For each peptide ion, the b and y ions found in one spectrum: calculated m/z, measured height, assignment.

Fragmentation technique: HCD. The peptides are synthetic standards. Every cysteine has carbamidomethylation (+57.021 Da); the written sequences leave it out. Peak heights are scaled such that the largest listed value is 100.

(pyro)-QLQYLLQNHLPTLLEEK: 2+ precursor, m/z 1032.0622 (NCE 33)
'353.182' '100.0' [b3],
'516.245' '57.0' [b4],
'829.467' '38.0' [y7],
'629.329' '26.0' [b5],
'276.155' '19.0' [y2],
'518.282' '14.0' [y4],
'405.198' '13.0' [y3],
'147.113' '12.0' [y1],
'942.551' '8.0' [y8],
'1121.574' '8.0' [b9],
'631.366' '7.0' [y5],
'742.413' '7.0' [b6],
'1234.658' '7.0' [b10],
'225.123' '6.0' [b2],
'1434.795' '6.0' [y12],
'1079.609' '5.0' [y9],
'1193.652' '5.0' [y10],
'717.901' '3.0' [y12^2+],
'1321.711' '3.0' [y11],
'1547.879' '3.0' [y13],
'732.414' '2.0' [y6],
'774.443' '2.0' [y13^2+],
'855.975' '1.0' [y14^2+],
'1432.758' '1.0' [b12],
'1545.842' '1.0' [b13]

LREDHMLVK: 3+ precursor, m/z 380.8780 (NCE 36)
'651.321' '100.0' [b5],
'514.262' '87.8' [b4],
'326.164' '58.1' [b5^2+],
'147.113' '31.1' [y1],
'246.181' '17.6' [y2],
'782.361' '13.5' [b6],
'391.684' '8.1' [b6^2+],
'270.192' '6.8' [b2],
'359.265' '5.4' [y3],
'399.235' '5.4' [b3],
'490.306' '2.7' [y4]

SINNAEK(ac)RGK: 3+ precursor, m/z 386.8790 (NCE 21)
'479.757' '100.0' [y8^2+],
'201.123' '11.0' [b2],
'659.383' '9.0' [y5],
'422.735' '7.0' [y7^2+],
'147.113' '5.0' [y1],
'536.299' '5.0' [y9^2+],
'730.421' '3.0' [y6],
'330.195' '2.0' [y5^2+],
'365.714' '1.0' [y6^2+]

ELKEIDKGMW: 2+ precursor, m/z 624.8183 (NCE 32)
'205.097' '100.0' [y1],
'503.755' '70.8' [y8^2+],
'878.408' '70.8' [y7],
'749.365' '60.0' [y6],
'1006.503' '49.2' [y8],
'636.281' '46.1' [y5],
'521.254' '30.8' [y4],
'336.138' '24.6' [y2],
'500.271' '21.5' [b4],
'613.356' '16.9' [b5],
'243.134' '13.8' [b2],
'371.229' '13.8' [b3],
'522.773' '13.8' [b9^2+],
'728.383' '13.8' [b6],
'856.477' '12.3' [b7]

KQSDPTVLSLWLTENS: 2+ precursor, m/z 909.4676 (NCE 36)
'1069.589' '100.0' [b10],
'220.093' '98.0' [y2],
'459.220' '84.0' [b4],
'756.389' '70.0' [b7],
'869.473' '50.0' [b8],
'1255.668' '38.0' [b11],
'628.338' '33.0' [b11^2+],
'956.505' '31.0' [b9],
'450.183' '30.0' [y4],
'657.320' '21.0' [b6],
'478.756' '18.0' [b9^2+],
'1368.752' '16.0' [b12],
'344.193' '15.0' [b3],
'349.135' '15.0' [y3],
'749.346' '14.0' [y6],
'563.267' '13.0' [y5],
'435.240' '11.0' [b8^2+],
'106.050' '10.0' [y1],
'535.298' '9.0' [b10^2+],
'684.880' '9.0' [b12^2+],
'257.161' '8.0' [b2],
'735.404' '6.0' [b13^2+]